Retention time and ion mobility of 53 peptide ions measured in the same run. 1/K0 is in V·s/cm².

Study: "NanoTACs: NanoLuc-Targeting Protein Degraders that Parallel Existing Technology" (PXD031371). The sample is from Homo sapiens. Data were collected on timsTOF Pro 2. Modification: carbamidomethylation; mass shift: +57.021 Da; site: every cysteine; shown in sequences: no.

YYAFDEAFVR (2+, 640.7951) RT 85.4 min; 1/K0 = 0.927
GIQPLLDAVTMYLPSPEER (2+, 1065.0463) RT 111.9 min; 1/K0 = 1.149
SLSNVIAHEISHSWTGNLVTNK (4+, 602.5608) RT 91.5 min; 1/K0 = 0.822
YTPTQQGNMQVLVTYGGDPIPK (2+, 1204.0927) RT 89.6 min; 1/K0 = 1.311
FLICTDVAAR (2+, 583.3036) RT 71.1 min; 1/K0 = 0.872
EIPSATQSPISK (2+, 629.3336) RT 49.0 min; 1/K0 = 0.906
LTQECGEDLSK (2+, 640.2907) RT 37.9 min; 1/K0 = 0.916
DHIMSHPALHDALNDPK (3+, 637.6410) RT 48.5 min; 1/K0 = 0.885
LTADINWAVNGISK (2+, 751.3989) RT 87.7 min; 1/K0 = 0.997
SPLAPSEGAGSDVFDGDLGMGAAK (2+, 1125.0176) RT 90.5 min; 1/K0 = 1.247
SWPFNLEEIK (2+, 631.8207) RT 96.9 min; 1/K0 = 0.922
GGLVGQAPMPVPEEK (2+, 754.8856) RT 68.9 min; 1/K0 = 1.003
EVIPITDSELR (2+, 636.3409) RT 73.3 min; 1/K0 = 0.924
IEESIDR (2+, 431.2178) RT 35.4 min; 1/K0 = 0.750
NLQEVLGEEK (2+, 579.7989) RT 58.8 min; 1/K0 = 0.874
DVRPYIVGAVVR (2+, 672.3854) RT 71.4 min; 1/K0 = 0.942
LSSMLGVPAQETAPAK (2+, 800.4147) RT 66.9 min; 1/K0 = 1.027
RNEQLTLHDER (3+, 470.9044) RT 14.9 min; 1/K0 = 0.767
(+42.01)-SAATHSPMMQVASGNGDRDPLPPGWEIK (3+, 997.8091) RT 91.4 min; 1/K0 = 1.036
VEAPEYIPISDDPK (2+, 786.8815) RT 74.0 min; 1/K0 = 1.005
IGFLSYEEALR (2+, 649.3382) RT 91.8 min; 1/K0 = 0.938
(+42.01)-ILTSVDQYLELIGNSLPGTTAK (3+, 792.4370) RT 114.1 min; 1/K0 = 0.932
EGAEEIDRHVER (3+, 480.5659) RT 34.2 min; 1/K0 = 0.756
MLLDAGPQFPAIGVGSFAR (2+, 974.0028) RT 104.8 min; 1/K0 = 1.139
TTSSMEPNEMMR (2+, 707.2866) RT 50.6 min; 1/K0 = 0.956
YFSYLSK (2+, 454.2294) RT 56.2 min; 1/K0 = 0.782
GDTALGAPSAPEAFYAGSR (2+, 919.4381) RT 77.1 min; 1/K0 = 1.073
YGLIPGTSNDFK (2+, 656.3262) RT 75.4 min; 1/K0 = 0.932
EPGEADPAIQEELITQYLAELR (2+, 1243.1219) RT 111.3 min; 1/K0 = 1.292
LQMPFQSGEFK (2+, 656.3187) RT 82.5 min; 1/K0 = 0.929
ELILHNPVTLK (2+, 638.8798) RT 68.7 min; 1/K0 = 0.947
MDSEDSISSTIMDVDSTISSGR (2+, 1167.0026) RT 102.4 min; 1/K0 = 1.205
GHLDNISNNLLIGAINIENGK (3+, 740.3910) RT 96.3 min; 1/K0 = 0.999
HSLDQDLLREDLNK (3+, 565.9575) RT 61.2 min; 1/K0 = 0.847
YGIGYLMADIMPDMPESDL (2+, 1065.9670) RT 117.8 min; 1/K0 = 1.196
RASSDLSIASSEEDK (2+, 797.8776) RT 40.4 min; 1/K0 = 1.018
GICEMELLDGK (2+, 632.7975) RT 77.3 min; 1/K0 = 0.912
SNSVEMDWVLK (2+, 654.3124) RT 85.0 min; 1/K0 = 0.916
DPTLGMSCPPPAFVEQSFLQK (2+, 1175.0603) RT 102.3 min; 1/K0 = 1.244
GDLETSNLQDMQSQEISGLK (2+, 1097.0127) RT 83.0 min; 1/K0 = 1.178
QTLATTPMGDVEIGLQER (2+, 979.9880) RT 90.5 min; 1/K0 = 1.150
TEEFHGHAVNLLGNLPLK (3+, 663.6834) RT 82.5 min; 1/K0 = 0.875
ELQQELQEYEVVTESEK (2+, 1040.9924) RT 87.9 min; 1/K0 = 1.161
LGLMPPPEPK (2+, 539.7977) RT 64.0 min; 1/K0 = 0.846
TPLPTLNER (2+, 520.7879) RT 54.2 min; 1/K0 = 0.842
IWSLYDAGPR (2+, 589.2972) RT 78.1 min; 1/K0 = 0.868
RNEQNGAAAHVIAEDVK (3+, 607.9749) RT 40.2 min; 1/K0 = 0.886
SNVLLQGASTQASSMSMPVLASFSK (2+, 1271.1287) RT 102.8 min; 1/K0 = 1.341
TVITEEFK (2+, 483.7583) RT 54.6 min; 1/K0 = 0.824
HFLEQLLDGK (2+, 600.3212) RT 80.9 min; 1/K0 = 0.921
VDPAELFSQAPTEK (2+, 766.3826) RT 83.2 min; 1/K0 = 0.999
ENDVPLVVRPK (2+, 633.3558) RT 50.3 min; 1/K0 = 0.944
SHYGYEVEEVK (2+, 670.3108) RT 43.8 min; 1/K0 = 0.949